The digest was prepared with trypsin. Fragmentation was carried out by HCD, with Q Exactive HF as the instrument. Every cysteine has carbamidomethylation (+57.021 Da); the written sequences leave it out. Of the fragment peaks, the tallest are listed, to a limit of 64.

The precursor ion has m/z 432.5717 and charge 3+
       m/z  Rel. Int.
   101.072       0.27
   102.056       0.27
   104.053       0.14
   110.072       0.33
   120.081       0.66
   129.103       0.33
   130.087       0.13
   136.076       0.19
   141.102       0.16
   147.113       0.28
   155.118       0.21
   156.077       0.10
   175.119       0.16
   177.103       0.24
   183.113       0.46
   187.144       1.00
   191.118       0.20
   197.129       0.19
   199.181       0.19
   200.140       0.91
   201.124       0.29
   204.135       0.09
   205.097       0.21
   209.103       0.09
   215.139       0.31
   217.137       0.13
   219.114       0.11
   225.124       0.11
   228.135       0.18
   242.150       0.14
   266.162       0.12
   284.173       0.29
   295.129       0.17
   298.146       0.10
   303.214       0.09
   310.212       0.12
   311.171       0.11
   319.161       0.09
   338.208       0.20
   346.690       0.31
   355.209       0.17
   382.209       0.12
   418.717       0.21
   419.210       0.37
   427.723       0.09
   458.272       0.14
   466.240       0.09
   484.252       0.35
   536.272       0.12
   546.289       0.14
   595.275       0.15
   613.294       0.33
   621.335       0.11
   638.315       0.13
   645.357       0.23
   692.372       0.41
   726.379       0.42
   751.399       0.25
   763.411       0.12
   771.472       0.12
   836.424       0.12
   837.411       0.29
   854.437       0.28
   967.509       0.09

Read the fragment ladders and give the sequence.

The uncharged mass of the precursor at m/z 432.5717 (3+) is 1294.693 Da.

y series | from C-terminus | start H2O + H+ (19.018):
y1 147.113: +128.095 = K
y2 284.173: +137.060 = H
y3 355.209: +71.036 = A
y4 484.252: +129.043 = E
y5 613.294: +129.042 = E
y6 726.379: +113.085 = L/I
y7 854.437: +128.058 = Q
Whole peptide (MH+) minus the last y ion: 441.26 = an unassigned stretch

Sequence with mass gaps: <gap 441.26>QLEEAHK. Read L as L or I.

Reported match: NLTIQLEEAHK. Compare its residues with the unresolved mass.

441.26: NLTI, 441.259 by calculation
Calculated mass 1294.688 Da; observed 1294.693 Da.

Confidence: 0.99
Marked peaks:
immonium Q	101.072
immonium E	102.056
immonium H	110.072
y1-18	129.103
y1-17	130.087
y1	147.113
a2	200.140
b2	228.135
y2-18	266.162
y2	284.173
y5-18^2	298.146
b3-18	311.171
y3	355.209
y7-18^2	418.717
y7-17^2	419.210
y7^2	427.723
y4-18	466.240
y4	484.252
y5	613.294
y6	726.379
y7-18	836.424
y7-17	837.411
y7	854.437